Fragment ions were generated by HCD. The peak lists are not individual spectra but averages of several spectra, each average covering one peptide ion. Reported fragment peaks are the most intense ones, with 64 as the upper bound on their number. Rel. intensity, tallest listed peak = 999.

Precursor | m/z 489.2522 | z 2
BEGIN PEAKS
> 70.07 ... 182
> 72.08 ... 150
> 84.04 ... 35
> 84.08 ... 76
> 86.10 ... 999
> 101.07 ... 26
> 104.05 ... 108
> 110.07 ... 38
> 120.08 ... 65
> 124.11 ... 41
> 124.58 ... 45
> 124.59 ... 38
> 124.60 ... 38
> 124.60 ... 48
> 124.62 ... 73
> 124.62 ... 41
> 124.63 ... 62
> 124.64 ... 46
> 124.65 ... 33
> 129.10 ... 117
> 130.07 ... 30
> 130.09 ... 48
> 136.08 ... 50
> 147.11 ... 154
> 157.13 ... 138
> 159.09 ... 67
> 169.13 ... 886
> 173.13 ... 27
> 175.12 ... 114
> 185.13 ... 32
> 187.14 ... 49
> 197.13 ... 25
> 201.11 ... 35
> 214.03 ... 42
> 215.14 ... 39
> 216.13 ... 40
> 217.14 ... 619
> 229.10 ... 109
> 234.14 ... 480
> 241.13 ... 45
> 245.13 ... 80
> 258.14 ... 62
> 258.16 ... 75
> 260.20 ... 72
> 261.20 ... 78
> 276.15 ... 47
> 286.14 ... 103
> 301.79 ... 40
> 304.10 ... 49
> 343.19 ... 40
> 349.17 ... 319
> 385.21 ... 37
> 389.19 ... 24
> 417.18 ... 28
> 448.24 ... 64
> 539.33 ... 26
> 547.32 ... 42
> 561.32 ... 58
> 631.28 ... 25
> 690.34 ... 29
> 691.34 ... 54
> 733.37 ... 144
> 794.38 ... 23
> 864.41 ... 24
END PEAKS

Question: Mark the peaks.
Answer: 72.08 immonium V; 84.08 immonium K-NH3; 86.10 immonium L/I; 104.05 immonium M; 129.10 y1-H2O; 130.09 y1-NH3; 147.11 y1; 216.13 y2-H2O; 217.14 a2; 234.14 y2; 245.13 b2; 286.14 internal GDL; 304.10 internal MGD; 349.17 y3; 385.21 internal GDLV; 389.19 a4; 417.18 b4; 448.24 y4; 561.32 y5; 733.37 y7; 864.41 y8

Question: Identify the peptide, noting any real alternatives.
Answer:
- LMGDLVN[Deamidated]SK | almost certain, 99%

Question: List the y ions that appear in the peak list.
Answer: y1, y2, y3, y4, y5, y7 and y8.